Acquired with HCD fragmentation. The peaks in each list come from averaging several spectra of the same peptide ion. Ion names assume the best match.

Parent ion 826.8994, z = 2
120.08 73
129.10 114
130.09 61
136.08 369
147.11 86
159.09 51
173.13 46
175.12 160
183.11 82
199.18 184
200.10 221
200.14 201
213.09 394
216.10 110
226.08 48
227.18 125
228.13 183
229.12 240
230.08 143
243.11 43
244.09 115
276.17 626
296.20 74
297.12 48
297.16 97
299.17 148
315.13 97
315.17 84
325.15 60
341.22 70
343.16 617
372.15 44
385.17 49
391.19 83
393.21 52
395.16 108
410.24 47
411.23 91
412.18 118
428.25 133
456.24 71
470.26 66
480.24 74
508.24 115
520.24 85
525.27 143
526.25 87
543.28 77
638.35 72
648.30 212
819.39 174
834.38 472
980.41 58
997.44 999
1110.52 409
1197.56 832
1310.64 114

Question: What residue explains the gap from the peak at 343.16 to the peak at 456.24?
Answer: The gap equals 113.08 and corresponds to leucine or isoleucine (L/I), which has a residue mass of 113.08.

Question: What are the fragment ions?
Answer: y(1) +R (175.12), y(2) +T (276.17), y(3) +D (391.19), y(4) +E (520.24), y(5) +Q (648.30), y(6) +W (834.38), y(7) +Y (997.44), y(8) +I (1110.52), y(9) +S (1197.56), y(10) +L (1310.64), b(2) +LD (229.12), b(3) +N (343.16), b(4) +L (456.24), b(5) +S (543.28), y(7)-NH3 (980.41), b(3)-H2O (325.15), b(5)-H2O (525.27), b(5)-NH3 (526.25), b(6)-H2O (638.35), a(3) (315.17), a(4) (428.25), NL-CO internal (200.14), NL internal (228.13), DN internal (230.08), imm(Y) (136.08), imm(W) (159.09)

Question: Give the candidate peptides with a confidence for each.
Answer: LDNLSIYWQEDTR, 0.99

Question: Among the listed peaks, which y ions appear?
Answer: y1, y2, y3, y4, y5, y6, y7, y8, y9 and y10.